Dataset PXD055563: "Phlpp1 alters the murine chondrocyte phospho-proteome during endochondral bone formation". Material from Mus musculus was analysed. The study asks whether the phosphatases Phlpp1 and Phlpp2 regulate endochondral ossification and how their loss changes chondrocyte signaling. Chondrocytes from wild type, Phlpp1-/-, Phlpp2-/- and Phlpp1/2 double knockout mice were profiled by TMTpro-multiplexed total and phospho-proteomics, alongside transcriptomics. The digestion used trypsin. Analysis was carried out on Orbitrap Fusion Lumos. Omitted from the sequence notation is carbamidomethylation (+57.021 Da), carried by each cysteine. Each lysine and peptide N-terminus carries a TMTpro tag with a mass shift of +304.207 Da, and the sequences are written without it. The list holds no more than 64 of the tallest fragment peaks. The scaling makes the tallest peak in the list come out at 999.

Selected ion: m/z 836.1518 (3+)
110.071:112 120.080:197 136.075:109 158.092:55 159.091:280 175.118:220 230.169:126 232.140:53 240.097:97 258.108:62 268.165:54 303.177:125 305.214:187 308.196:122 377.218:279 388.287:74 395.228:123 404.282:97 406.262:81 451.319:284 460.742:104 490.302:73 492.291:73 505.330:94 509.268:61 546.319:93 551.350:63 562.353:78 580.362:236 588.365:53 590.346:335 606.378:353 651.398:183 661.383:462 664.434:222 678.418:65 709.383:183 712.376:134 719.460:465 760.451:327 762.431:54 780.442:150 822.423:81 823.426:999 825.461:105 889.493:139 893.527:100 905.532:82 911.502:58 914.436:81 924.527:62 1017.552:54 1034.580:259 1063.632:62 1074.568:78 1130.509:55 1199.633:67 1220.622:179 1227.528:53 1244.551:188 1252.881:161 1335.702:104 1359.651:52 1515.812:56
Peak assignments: 451.319 y1 | 580.362 y2 | 651.398 y3 | 780.442 y4 | 893.527 y5 | 1063.632 y7 | 546.319 b3 | 709.383 b4 | 823.426 b5 | 562.353 y2-18 | 762.431 y4-18 | 1199.633 b9-18 | 308.196 int(PPI) | 395.228 int(PPIS) | 136.075 immonium Y | 305.214 cleaved tag
Best candidate: PSGYNPPISILGILEAEK (99%)
PTMs: only the fixed ones
Molecular formula: C103[13C]14H190N22[15N]4O33
Calculated mass: 2505.4340 Da
Order not fixed by the main ion series: P1-G3, P6-L11, G12-I13